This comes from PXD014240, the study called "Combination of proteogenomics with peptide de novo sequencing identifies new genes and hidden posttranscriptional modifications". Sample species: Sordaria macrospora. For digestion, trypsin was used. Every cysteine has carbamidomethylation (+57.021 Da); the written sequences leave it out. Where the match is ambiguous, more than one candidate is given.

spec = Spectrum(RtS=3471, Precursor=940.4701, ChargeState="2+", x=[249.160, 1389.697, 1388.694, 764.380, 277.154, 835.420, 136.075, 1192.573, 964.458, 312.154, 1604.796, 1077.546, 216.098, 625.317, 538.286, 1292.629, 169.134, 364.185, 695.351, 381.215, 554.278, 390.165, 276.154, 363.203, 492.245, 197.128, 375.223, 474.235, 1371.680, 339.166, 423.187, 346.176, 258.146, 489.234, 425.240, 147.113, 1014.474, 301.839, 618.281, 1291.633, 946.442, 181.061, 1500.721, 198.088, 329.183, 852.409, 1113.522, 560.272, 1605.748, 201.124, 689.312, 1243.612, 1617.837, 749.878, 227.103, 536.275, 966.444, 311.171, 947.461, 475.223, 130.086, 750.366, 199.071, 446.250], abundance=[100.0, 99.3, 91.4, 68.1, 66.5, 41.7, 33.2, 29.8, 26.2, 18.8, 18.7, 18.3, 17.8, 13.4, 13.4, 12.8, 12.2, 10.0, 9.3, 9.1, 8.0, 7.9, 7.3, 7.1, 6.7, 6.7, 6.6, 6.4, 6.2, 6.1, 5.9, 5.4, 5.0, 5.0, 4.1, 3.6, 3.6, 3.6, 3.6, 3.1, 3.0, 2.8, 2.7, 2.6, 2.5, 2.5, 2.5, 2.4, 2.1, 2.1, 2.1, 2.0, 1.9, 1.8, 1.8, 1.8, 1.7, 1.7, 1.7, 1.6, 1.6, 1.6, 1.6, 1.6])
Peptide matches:
#1 YISQPVDLEAPEYVEK: 0.99
Mods: none | Formula: C86H130N18O29 | Precursor error: +0.3 ppm | Explained intensity: 89% | Backbone bonds with an ion: 13 of 15 | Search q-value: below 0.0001 | Protein match: Protein PBN1 (SMACR_08100, A0A8S8ZMP2) | Residues: 361-376 | Species: Sordaria macrospora | Observed mass: 1878.926 Da
Peak labels: 130.09 [y1-NH3] | 136.08 [imm(Y)] | 147.11 [y1] | 169.13 [int PV-CO] | 197.13 [int PV] | 198.09 [int SQ-H2O] | 201.12 [int IS] | 216.10 [int SQ] | 227.10 [int PE] | 249.16 [a2] | 258.15 [y2-H2O] | 276.15 [y2] | 277.15 [b2] | 311.17 [int ISQ-H2O] | 312.15 [int PVD] | 329.18 [int ISQ] | 346.18 [b3-H2O] | 364.19 [b3] | 375.22 [y3] | 390.17 [int PEY] | 425.24 [int PVDL] | 474.24 [b4-H2O] | 475.22 [b4-NH3] | 489.23 [int PEYV] | 492.25 [b4] | 538.29 [y4] | 554.28 [int PVDLE] | 625.32 [int PVDLEA] | 749.88 [y13-H2O 2+] | 750.37 [y13-NH3 2+] | 764.38 [y6] | 835.42 [y7] | 946.44 [y8-H2O] | 964.46 [y8] | 1077.55 [y9] | 1192.57 [y10] | 1291.63 [y11] | 1388.69 [y12] | 1389.70 [y12 iso1] | 1604.80 [b14]